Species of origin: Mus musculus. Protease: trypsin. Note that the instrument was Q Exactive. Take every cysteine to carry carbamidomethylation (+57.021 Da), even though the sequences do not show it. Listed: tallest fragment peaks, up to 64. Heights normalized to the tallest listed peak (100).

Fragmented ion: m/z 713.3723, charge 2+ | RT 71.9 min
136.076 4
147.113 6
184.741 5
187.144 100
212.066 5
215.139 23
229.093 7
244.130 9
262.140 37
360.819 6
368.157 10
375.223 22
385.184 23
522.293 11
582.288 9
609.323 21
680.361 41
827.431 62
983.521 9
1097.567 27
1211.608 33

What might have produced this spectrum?
TLNNK(fo)FASFIDK
Match probability: 90%

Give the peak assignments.
147.113 = y1 | 187.144 = a2 | 215.139 = b2 | 229.093 = internal-NN | 244.130 = y2-H2O | 262.140 = y2 | 375.223 = y3 | 385.184 = internal-NNK(fo) | 522.293 = y4 | 582.288 = b5-NH3 | 609.323 = y5 | 680.361 = y6 | 827.431 = y7 | 983.521 = y8 | 1097.567 = y9 | 1211.608 = y10

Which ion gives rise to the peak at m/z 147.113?
m/z: 147.113 | Ion: y1 | Description: the last residue (K), charge 1+

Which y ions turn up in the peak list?
y1, y2, y3, y4, y5, y6, y7, y8, y9 and y10.

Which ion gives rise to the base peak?
m/z 187.144 is assigned as a2, that is, the first 2 residues (TL), charge 1+, minus CO.